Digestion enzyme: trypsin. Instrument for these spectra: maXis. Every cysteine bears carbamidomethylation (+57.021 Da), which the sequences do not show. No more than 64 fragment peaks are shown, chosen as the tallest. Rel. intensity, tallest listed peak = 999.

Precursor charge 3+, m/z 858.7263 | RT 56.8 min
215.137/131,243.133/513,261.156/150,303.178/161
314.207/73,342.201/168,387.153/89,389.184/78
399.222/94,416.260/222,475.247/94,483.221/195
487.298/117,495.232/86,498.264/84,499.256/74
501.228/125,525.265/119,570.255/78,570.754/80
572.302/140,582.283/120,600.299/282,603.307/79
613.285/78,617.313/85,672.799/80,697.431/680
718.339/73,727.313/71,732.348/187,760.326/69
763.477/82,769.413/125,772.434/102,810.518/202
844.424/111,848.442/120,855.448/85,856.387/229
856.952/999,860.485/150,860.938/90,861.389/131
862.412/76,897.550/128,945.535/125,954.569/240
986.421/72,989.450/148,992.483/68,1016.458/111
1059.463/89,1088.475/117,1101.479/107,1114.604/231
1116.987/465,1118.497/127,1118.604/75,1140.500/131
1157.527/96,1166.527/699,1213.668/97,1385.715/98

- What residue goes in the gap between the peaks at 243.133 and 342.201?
  Spacing 99.068 -> valine (V), residue mass 99.068.

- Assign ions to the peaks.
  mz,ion
215.137,a2
243.133,b2
261.156,y2
314.207,a3
342.201,b3
387.153,internal EQE
399.222,b4
475.247,y4
495.232,y8++
603.307,b6
718.339,b7
732.348,y6
861.389,y7
986.421,b17++
989.450,y8
1088.475,y18++
1101.479,y9-NH3
1116.987,y19++
1118.497,y9
1157.527,b20++
1166.527,y20++

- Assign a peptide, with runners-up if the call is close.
  LEVGGFDVHMEEIEQEEQDVNK (99%)
Looks chimeric with: TGGLGDVCGSLPIALAGR [z=2] - y3 303.178, y4 416.260, y5 487.298, b6 501.228, b7 600.299, y7 697.431, b8 760.326, y8 810.518, y9 897.550, y10 954.569, y11 1114.604, y12 1213.668, y14 1385.715